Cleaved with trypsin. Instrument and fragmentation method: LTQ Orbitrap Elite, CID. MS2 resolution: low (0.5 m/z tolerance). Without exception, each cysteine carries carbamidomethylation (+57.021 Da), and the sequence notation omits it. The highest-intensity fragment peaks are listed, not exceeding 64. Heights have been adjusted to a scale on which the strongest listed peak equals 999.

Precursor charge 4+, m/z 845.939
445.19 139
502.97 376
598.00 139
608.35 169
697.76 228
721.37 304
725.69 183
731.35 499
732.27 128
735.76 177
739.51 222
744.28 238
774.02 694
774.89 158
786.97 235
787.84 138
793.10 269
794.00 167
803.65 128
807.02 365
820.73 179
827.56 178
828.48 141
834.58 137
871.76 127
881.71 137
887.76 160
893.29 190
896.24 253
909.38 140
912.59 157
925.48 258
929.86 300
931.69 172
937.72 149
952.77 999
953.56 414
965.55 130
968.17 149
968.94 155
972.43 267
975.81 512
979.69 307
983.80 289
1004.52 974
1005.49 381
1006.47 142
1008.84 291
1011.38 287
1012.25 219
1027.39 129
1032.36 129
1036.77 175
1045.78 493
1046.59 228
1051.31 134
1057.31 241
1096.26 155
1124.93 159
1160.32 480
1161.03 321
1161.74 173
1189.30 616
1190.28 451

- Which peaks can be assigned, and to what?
  y_4 (445.19) | y_5 (608.35) | y_6 (721.37) | y_9 (1004.52) | y_9 2+ (502.97) | y_13 2+ (739.51) | b_16 2+ (896.24) | b_17 2+ (952.77) | b_18 2+ (1045.78) | b_19 3+ (731.35) | b_20 2+ (1124.93) | b_21 2+ (1189.30) | b_26 3+ (979.69) | y_9 13C (1005.49)

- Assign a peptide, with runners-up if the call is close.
  IDIKPSREYASTIMNAIWTGEPSVIYGNVR
Estimated confidence: 0.99

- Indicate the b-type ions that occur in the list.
  b16, b17, b18, b19, b20, b21 and b26.

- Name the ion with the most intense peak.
  The peak at m/z 952.77 belongs to b_17 2+, i.e. the first 17 residues (IDIKPSREYASTIMNAI), charge 2+.

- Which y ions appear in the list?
  y4, y5, y6, y9 and y13.

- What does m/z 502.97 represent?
  m/z 502.97: y_9 2+, the last 9 residues (PSVIYGNVR), charge 2+.